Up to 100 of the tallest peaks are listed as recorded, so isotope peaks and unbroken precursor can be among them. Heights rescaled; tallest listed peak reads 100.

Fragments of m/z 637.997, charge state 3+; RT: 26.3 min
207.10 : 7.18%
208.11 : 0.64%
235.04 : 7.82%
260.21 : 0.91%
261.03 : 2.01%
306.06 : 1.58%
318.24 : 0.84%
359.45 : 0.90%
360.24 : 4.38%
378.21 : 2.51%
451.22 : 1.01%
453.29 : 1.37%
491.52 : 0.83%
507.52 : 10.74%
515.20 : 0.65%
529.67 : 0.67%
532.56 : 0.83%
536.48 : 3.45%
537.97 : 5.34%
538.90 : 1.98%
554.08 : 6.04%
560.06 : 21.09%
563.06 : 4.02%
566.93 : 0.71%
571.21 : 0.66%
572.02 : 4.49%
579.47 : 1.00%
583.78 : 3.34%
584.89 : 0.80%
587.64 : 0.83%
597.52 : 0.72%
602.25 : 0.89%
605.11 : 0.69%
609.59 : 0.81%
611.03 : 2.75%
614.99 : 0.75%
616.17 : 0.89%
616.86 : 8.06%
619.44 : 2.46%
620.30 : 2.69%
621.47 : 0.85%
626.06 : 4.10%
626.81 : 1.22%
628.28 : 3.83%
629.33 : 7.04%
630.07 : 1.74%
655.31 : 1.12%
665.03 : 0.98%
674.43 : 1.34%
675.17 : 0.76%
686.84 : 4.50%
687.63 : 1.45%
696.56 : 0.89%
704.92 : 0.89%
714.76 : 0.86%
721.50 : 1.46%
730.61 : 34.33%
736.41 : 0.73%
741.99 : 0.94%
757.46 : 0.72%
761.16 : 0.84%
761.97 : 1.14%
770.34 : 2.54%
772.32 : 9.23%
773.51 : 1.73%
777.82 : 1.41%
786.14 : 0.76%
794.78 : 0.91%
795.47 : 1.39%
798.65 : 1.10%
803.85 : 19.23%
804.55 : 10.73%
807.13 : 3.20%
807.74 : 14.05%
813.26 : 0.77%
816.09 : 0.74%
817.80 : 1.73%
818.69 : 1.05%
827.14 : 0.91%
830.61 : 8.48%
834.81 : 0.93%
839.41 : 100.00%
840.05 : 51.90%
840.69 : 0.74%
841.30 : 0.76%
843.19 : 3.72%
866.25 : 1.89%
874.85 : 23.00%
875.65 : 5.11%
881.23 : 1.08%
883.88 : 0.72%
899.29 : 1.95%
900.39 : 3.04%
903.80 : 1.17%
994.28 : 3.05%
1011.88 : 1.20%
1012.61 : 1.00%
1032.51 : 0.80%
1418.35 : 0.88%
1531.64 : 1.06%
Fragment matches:
y7: 772.32
y8: 900.39
y9++: 507.52
y10++: 572.02
y11++: 629.33
y12++: 686.84
y13++: 730.61
y14++: 803.85
y14+++: 536.48
y15++: 839.41
y15+++: 560.06
y16+++: 583.78
b2: 235.04
y10-H2O++: 563.06
y11-H2O++: 620.30
y15-H2O++: 830.61
b9-H2O: 994.28
a2: 207.10
y7 13C: 773.51
First choice: YAAM[Oxidation]SDDELKGQTLILK
Match confidence: 99%
PTMs: oxidation on M4
Formula: C83H138N20O29S
Calculated mass: 1910.9659 Da
Explained intensity: 54%
Bond coverage: 10 of 16
Observed mass: 1910.969 Da

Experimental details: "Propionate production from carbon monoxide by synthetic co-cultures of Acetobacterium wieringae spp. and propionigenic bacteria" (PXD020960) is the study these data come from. Species listed for the study: Acetobacterium wieringae and Anaerotignum neopropionicum DSM 3847. Recorded for this sample: strain: Acetobacterium wieringae strain JM + Anaerotignum neopropionicum DSM 3847; material: cell pellet; treatment: carbon monoxide with 20 mM acetate; medium: basal medium with 1 mM formate, 0.1 g/L yeast extract, 20 mM acetate, CO/N2/CO2 (50:30:20) headspace; time: day 4; extract: SDS lysate, in-gel trypsin digest; fraction: gel slice 1. Proteolysis was carried out with trypsin. Precursors were fragmented using CID; instrument: LTQ Orbitrap. MS2 resolution: low (0.5 m/z tolerance).